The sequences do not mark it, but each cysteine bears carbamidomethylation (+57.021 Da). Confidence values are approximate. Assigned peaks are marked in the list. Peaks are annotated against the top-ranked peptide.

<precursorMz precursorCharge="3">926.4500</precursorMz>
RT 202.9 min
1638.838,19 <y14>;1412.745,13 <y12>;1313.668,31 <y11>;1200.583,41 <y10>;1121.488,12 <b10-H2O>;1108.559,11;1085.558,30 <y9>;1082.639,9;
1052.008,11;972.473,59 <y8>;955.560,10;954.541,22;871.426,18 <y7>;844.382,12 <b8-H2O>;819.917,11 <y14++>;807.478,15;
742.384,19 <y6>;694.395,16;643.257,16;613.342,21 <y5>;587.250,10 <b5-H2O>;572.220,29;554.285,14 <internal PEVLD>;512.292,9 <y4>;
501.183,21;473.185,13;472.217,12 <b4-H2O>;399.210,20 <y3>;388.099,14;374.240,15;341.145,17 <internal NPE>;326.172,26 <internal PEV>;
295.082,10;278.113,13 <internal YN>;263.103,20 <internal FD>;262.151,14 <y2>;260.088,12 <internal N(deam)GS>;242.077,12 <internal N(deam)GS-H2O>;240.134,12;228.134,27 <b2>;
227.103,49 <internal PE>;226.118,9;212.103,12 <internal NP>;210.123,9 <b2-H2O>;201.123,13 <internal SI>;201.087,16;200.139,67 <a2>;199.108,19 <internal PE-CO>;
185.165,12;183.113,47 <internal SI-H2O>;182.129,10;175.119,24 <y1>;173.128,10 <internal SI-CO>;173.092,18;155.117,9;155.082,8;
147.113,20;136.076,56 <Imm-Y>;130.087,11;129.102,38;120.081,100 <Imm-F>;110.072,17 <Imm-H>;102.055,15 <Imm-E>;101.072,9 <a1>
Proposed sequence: QVFDN(deam)GSIYNPEVLDITEETLHSR
Conf.: leaning, 75%
Other possibilities: QVFDNGSIYN(deam)PEVLDITEETLHSR - doubtful, 15%; QVFDNGSIYNPEVLDITEETLHSR at M+1 - doubtful, 10%
Protein's organism: Homo sapiens; Observed mass: 2776.328 Da

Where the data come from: Taxon: Homo sapiens. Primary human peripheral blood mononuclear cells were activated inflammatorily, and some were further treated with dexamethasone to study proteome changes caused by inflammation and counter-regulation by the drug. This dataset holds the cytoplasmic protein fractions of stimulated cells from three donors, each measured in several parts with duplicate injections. Conditions of this sample: material: peripheral blood mononuclear cells; treatment: inflammatory stimulation; extract: cytoplasmic protein fraction; method: Q Exactive, shotgun LC-MS/MS. Frag. method: HCD.